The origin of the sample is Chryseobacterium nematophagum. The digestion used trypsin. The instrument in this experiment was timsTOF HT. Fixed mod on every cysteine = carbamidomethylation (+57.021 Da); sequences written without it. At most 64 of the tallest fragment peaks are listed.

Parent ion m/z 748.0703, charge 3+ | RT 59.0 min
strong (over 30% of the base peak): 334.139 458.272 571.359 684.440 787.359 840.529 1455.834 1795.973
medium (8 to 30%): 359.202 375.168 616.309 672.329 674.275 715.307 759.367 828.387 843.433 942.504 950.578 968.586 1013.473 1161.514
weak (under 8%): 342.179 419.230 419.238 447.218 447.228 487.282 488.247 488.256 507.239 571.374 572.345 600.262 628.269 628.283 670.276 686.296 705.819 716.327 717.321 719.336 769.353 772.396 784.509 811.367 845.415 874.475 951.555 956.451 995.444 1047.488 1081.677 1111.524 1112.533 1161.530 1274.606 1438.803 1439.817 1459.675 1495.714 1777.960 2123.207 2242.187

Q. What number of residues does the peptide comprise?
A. 21 residues long.

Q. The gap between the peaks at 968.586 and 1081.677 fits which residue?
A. The difference is 113.091, which corresponds to leucine or isoleucine (L/I), residue mass 113.084.

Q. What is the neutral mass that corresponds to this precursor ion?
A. 2241.189 Da [(m/z − 1.00728) × 3].

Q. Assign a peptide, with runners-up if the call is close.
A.
1) AFN[Deamidated]LPN[Deamidated]GAPYNLQGVIIVPSR - 0.95

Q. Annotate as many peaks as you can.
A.
- y8, 840.529
- y6, 684.440
- y5, 571.359
- y17, 1795.973
- b3, 334.139
- y13, 1455.834
- y4, 458.272
- b8, 787.359
- y9, 968.586
- y3, 359.202
- internal PYNLQ, 616.309
- internal PYN, 375.168
- b11, 1161.514
- a8, 759.367
- y9-H2O, 950.578
- y17-H2O, 1777.960
- b8-H2O, 769.353
- a4, 419.230
- parent, 2242.187
- y10, 1081.677
- b14, 1459.675
- y13-NH3 isotope, 1439.817
- b7, 716.327
- y9-NH3, 951.555
- b4, 447.228
- internal PYNL, 488.247
- b12, 1274.606
- y13-NH3, 1438.803
- y3-NH3, 342.179
- b10, 1047.488